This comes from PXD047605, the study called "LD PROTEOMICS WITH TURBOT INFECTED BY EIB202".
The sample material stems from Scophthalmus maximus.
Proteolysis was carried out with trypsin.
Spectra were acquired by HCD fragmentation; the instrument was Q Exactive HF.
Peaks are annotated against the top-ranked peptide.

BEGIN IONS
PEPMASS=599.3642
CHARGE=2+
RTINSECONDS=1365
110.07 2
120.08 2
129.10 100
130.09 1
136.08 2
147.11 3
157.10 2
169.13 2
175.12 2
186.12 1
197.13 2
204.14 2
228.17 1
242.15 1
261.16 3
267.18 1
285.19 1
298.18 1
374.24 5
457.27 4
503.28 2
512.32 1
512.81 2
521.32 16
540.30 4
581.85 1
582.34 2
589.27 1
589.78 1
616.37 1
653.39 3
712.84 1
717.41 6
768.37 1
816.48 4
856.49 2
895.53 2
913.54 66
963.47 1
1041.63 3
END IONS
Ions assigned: y1+ (147.11); y2+ (204.14); y3+ (261.16); y4+ (374.24); y5+ (503.28); y6+ (616.37); y7+ (717.41); y8+ (816.48); y9+ (913.54); y9++ (457.27); y10+ (1041.63); y10++ (521.32); b2+ (157.10); b3+ (285.19); y1-NH3+ (130.09); y2-H2O+ (186.12); y9-H2O+ (895.53); y10-H2O++ (512.32); y10-NH3++ (512.81); b3-H2O+ (267.18); a2+ (129.10); int PV-CO (169.13); int PV (197.13); int VK (228.17); int PVT (298.18); int PVTLE (540.30); int PVTLEL (653.39)
Likeliest peptide: GVKPVTLELGGK [confident, 99%]
Molecular formula: C54H96N14O16
Monoisotopic mass: 1196.7129 Da
Precursor mass error: +0.8 ppm
Matched intensity: 93%
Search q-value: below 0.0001
Order not shown by the fragments: G1-V2